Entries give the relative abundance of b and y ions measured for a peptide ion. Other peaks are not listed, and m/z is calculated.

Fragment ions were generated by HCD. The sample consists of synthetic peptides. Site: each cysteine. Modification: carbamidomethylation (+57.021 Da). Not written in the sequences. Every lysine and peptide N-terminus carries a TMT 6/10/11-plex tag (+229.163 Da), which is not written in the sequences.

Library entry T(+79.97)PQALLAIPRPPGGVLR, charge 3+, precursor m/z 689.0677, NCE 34
BEGIN PEAKS
    {175.119, 160} <y1>
    {348.214, 30} <y7++>
    {411.184, 440} <b1>
    {474.791, 30} <y9++>
    {501.314, 150} <y5>
    {531.333, 20} <y10++>
    {566.851, 30} <y11++>
    {598.367, 80} <y6>
    {623.393, 50} <y12++>
    {679.935, 50} <y13++>
    {685.892, 30} <b10++>
    {695.420, 100} <y7>
    {707.333, 40} <b4>
    {715.454, 50} <y14++>
    {779.483, 30} <y15++>
    {820.417, 40} <b5>
    {828.009, 1000} <y16++>
    {889.500, 20} <b15++>
    {933.501, 20} <b6>
    {946.042, 20} <b16++>
    {948.574, 20} <y9>
    {1004.538, 30} <b7>
END PEAKS

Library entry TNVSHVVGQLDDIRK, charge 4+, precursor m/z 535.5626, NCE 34
BEGIN PEAKS
    {266.692, 10} <y2++>
    {323.234, 1000} <y3++>
    {331.218, 10} <b1>
    {376.276, 60} <y1>
    {380.748, 120} <y4++>
    {384.714, 610} <b5++>
    {434.248, 230} <b6++>
    {438.261, 10} <y5++>
    {445.261, 90} <b2>
    {483.782, 70} <b7++>
    {494.803, 20} <y6++>
    {503.630, 60} <y11+++>
    {512.293, 30} <b8++>
    {544.329, 120} <b3>
    {558.832, 30} <y7++>
    {576.322, 50} <b9++>
    {587.343, 390} <y8++>
    {631.361, 340} <b4>
    {636.877, 740} <y9++>
    {645.461, 10} <y3>
    {686.411, 290} <y10++>
    {690.378, 20} <b11++>
    {747.891, 60} <b12++>
    {754.941, 40} <y11++>
    {768.420, 60} <b5>
    {867.489, 20} <b6>
END PEAKS

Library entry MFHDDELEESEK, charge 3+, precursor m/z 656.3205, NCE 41
BEGIN PEAKS
    {323.173, 210} <b3++>
    {361.211, 200} <b1>
    {376.276, 320} <y1>
    {380.686, 350} <b4++>
    {438.200, 1000} <b5++>
    {502.721, 300} <b6++>
    {505.318, 130} <y2>
    {508.279, 500} <b2>
    {559.263, 30} <b7++>
    {592.350, 260} <y3>
    {645.338, 80} <b3>
    {721.393, 150} <y4>
    {760.365, 60} <b4>
    {850.436, 110} <y5>
    {875.392, 110} <b5>
    {963.520, 30} <y6>
    {1004.435, 60} <b6>
END PEAKS

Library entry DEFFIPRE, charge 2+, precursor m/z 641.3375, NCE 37
BEGIN PEAKS
    {148.060, 20} <y1>
    {304.162, 20} <y2>
    {345.197, 300} <b1>
    {401.214, 290} <y3>
    {474.240, 290} <b2>
    {514.298, 80} <y4>
    {567.811, 190} <b7++>
    {621.308, 560} <b3>
    {661.367, 100} <y5>
    {768.377, 1000} <b4>
    {808.435, 340} <y6>
    {881.461, 470} <b5>
    {937.478, 340} <y7>
END PEAKS

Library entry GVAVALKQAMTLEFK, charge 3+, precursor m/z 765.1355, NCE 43
BEGIN PEAKS
    {287.192, 460} <b1>
    {376.276, 960} <y1>
    {386.260, 710} <b2>
    {457.297, 930} <b3>
    {523.344, 680} <y2>
    {549.376, 490} <b7++>
    {556.366, 770} <b4>
    {613.405, 550} <b8++>
    {627.403, 800} <b5>
    {648.924, 450} <b9++>
    {652.387, 350} <y3>
    {714.444, 290} <b10++>
    {740.487, 300} <b6>
    {764.968, 290} <b11++>
    {765.471, 1000} <y4>
    {777.460, 130} <y9++>
    {821.510, 90} <b12++>
    {834.002, 70} <y10++>
    {866.518, 260} <y5>
    {869.521, 70} <y11++>
    {886.031, 130} <b13++>
    {919.055, 50} <y12++>
    {954.573, 60} <y13++>
    {997.559, 190} <y6>
    {1196.655, 110} <y8>
    {1225.803, 30} <b8>
END PEAKS

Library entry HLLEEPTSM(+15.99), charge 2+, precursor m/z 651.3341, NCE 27
BEGIN PEAKS
    {166.053, 310} <y1>
    {253.085, 650} <y2>
    {354.133, 50} <y3>
    {361.724, 10} <b4++>
    {367.229, 60} <b1>
    {426.245, 110} <b5++>
    {451.186, 870} <y4>
    {474.771, 160} <b6++>
    {480.313, 90} <b2>
    {525.295, 130} <b7++>
    {568.811, 90} <b8++>
    {580.228, 70} <y5>
    {593.397, 150} <b3>
    {709.271, 30} <y6>
    {722.440, 270} <b4>
    {822.355, 20} <y7>
    {851.482, 1000} <b5>
    {948.535, 20} <b6>
    {1049.583, 270} <b7>
    {1136.615, 120} <b8>
END PEAKS

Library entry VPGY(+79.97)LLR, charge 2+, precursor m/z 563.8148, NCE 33
BEGIN PEAKS
    {175.119, 530} <y1>
    {288.203, 20} <y2>
    {329.239, 970} <b1>
    {399.699, 70} <y6++>
    {483.313, 30} <b3>
    {701.338, 20} <y5>
    {726.343, 90} <b4>
    {798.391, 1000} <y6>
    {839.427, 170} <b5>
    {952.511, 200} <b6>
END PEAKS

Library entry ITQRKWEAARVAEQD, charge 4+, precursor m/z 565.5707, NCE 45
BEGIN PEAKS
    {134.045, 1000} <y1>
    {262.103, 200} <y2>
    {343.254, 844} <b1>
    {364.734, 267} <b4++>
    {444.302, 489} <b2>
    {467.619, 400} <b7+++>
    {491.298, 355} <b8+++>
    {514.977, 378} <b9+++>
    {572.361, 244} <b3>
    {666.727, 156} <b13+++>
    {700.924, 156} <b7++>
    {728.462, 200} <b4>
    {771.961, 378} <b9++>
    {788.390, 133} <y7>
    {859.427, 422} <y8>
    {988.469, 222} <y9>
    {1174.549, 200} <y10>
END PEAKS

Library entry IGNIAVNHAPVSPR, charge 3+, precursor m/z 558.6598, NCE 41
BEGIN PEAKS
    {175.119, 90} <y1>
    {272.172, 100} <y2>
    {278.166, 30} <y5++>
    {343.254, 70} <b1>
    {359.204, 70} <y3>
    {382.214, 30} <y7++>
    {400.276, 50} <b2>
    {458.272, 50} <y4>
    {514.319, 570} <b3>
    {524.809, 60} <b8++>
    {555.325, 1000} <y5>
    {560.327, 10} <b9++>
    {626.362, 370} <y6>
    {627.403, 500} <b4>
    {698.440, 530} <b5>
    {763.421, 110} <y7>
    {797.508, 200} <b6>
    {877.464, 100} <y8>
    {911.551, 260} <b7>
    {976.532, 30} <y9>
    {1047.569, 20} <y10>
END PEAKS

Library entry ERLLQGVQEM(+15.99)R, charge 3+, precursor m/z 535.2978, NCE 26
BEGIN PEAKS
    {175.119, 90} <y1>
    {258.161, 250} <b2++>
    {314.703, 20} <b3++>
    {322.154, 320} <y2>
    {371.245, 20} <b4++>
    {435.274, 60} <b5++>
    {451.197, 20} <y3>
    {463.785, 30} <b6++>
    {513.319, 70} <b7++>
    {577.348, 130} <b8++>
    {579.255, 60} <y4>
    {641.869, 1000} <b9++>
    {678.324, 10} <y5>
    {715.387, 120} <b10++>
    {735.345, 70} <y6>
    {863.404, 20} <y7>
END PEAKS

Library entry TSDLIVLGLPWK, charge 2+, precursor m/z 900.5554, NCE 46
BEGIN PEAKS
    {331.218, 90} <b1>
    {376.276, 270} <y1>
    {418.250, 50} <b2>
    {533.277, 1000} <b3>
    {562.355, 90} <y2>
    {646.361, 480} <b4>
    {659.408, 290} <y3>
    {759.445, 360} <b5>
    {772.492, 20} <y4>
    {829.513, 20} <y5>
    {858.513, 150} <b6>
    {942.597, 10} <y6>
    {971.597, 30} <b7>
    {1028.619, 40} <b8>
END PEAKS

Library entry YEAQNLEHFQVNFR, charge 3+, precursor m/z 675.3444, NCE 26
BEGIN PEAKS
    {175.119, 140} <y1>
    {322.187, 60} <y2>
    {393.234, 40} <b1>
    {436.230, 160} <y3>
    {474.246, 1000} <y7++>
    {522.276, 140} <b2>
    {535.299, 200} <y4>
    {538.767, 140} <y8++>
    {593.313, 200} <b3>
    {595.309, 120} <y9++>
    {607.804, 880} <b8++>
    {652.331, 100} <y10++>
    {663.357, 540} <y5>
    {681.338, 280} <b9++>
    {721.372, 300} <b4>
    {745.367, 260} <b10++>
    {751.879, 60} <y12++>
    {794.901, 100} <b11++>
    {810.426, 700} <y6>
    {816.400, 20} <y13++>
    {835.415, 480} <b5>
    {851.923, 100} <b12++>
    {925.457, 60} <b13++>
    {947.485, 440} <y7>
    {948.499, 360} <b6>
    {1076.527, 220} <y8>
    {1077.541, 580} <b7>
    {1189.611, 20} <y9>
END PEAKS

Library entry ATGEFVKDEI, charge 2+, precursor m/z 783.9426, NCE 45
BEGIN PEAKS
    {301.207, 780} <b1>
    {402.255, 280} <b2>
    {459.276, 240} <b3>
    {588.319, 1000} <b4>
    {596.361, 50} <b7++>
    {653.874, 110} <b8++>
    {718.395, 30} <b9++>
    {733.429, 220} <y4>
    {735.387, 580} <b5>
    {832.498, 70} <y5>
    {834.456, 160} <b6>
    {979.566, 60} <y6>
    {1108.609, 20} <y7>
    {1165.630, 20} <y8>
    {1266.678, 20} <y9>
END PEAKS

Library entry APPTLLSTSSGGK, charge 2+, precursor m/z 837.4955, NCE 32
BEGIN PEAKS
    {301.207, 430} <b1>
    {376.276, 40} <y1>
    {398.260, 50} <b2>
    {433.297, 30} <y2>
    {490.319, 50} <y3>
    {577.351, 60} <y4>
    {596.361, 30} <b4>
    {638.869, 30} <y11++>
    {664.383, 80} <y5>
    {687.396, 1000} <y12++>
    {709.445, 50} <b5>
    {765.430, 90} <y6>
    {822.529, 40} <b6>
    {852.462, 200} <y7>
    {909.561, 20} <b7>
    {965.547, 110} <y8>
    {1078.631, 50} <y9>
    {1179.678, 30} <y10>
    {1276.731, 80} <y11>
    {1373.784, 320} <y12>
END PEAKS